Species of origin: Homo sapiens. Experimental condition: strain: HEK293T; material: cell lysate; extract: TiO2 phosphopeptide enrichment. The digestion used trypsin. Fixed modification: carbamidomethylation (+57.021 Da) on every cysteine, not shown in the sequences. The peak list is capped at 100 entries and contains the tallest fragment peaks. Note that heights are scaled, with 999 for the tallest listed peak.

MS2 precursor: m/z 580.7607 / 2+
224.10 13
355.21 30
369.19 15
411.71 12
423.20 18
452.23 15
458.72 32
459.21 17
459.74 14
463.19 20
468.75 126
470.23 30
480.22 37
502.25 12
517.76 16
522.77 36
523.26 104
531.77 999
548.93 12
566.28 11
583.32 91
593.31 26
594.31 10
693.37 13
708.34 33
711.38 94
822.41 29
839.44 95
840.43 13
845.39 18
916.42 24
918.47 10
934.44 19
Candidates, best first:
1. GS(+79.97)PQQIDHAK | 0.99
Elemental formula: C45H74N15O19P
Bonds covered: 6 of 9
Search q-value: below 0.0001
Taxon: Homo sapiens
Neutral mass: 1159.507 Da
Order taken from the database: G1-S2, H8-K10
Assigned peaks: b3-H3PO4 224.10, y3 355.21, y7-NH3 2+ 411.71, b8-H3PO4 2+ 423.20, y4-H2O 452.23, b9-H3PO4 2+ 458.72, y8-H2O 2+ 459.74, y8 2+ 468.75, y4 470.23, b5-H3PO4 480.22, precursor-H3PO4 2+ 531.77, y5 583.32, b6-H3PO4 593.31, y6-H2O 693.37, b7-H3PO4 708.34, y6 711.38, y7-NH3 822.41, y7 839.44, b8-H3PO4 845.39, b9-H3PO4 916.42, y8-H2O 918.47